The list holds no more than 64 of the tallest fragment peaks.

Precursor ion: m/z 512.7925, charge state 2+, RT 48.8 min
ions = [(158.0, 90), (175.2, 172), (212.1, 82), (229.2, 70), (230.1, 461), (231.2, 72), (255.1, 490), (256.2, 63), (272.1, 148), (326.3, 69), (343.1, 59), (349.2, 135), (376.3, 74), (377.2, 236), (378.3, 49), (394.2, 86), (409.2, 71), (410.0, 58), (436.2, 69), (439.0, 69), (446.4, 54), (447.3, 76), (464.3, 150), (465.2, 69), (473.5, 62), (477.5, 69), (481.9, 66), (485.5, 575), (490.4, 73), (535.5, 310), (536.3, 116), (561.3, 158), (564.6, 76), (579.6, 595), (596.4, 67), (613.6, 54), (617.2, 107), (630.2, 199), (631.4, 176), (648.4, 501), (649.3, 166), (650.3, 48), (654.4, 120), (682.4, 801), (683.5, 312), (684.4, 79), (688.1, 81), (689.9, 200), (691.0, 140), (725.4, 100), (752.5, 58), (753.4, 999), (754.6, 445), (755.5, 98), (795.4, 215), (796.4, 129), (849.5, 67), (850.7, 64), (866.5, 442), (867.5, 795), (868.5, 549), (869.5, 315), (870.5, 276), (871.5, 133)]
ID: (tmt)-FSAFAPR
Confidence: 99%
PTMs: a TMT 6/10/11-plex tag on the N-terminus
Chemical formula: C46[13C]4H74N11[15N]O11
Mass error: -0.0 ppm
Explained intensity: 40%
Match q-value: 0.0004
Source protein: Aminotransferase class I/classII large domain-containing protein (PECAL_4P15260, A0A8J2SWJ6)
Annotation: 753.4 (b5) | 682.4 (b4) | 648.4 (y6) | 754.6 (b5 M+1) | 683.5 (b4 M+1) | 535.5 (b3) | 377.2 (b1) | 175.2 (y1) | 649.3 (y6 M+1) | 561.3 (y5) | 464.3 (b2) | 272.1 (y2) | 349.2 (a1) | 654.4 (a4) | 536.3 (b3 M+1) | 725.4 (a5) | 490.4 (y4) | 343.1 (y3) | 446.4 (b2-H2O) | 378.3 (b1 M+1)

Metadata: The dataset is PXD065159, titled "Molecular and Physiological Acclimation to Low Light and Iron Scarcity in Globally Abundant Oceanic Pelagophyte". Sampled organism(s): Pelagomonas calceolata. Sample details: strain: CCMP1756; material: cells; medium: Aquil synthetic seawater; mixed conditions: iron replete, deplete and resupply at high and low light, day and night, plus pooled reference; fraction: 9. Cleaved with trypsin. The instrument in this experiment was LTQ Orbitrap Velos; ions were fragmented by CID. Fragment m/z values are accurate only to about 0.5.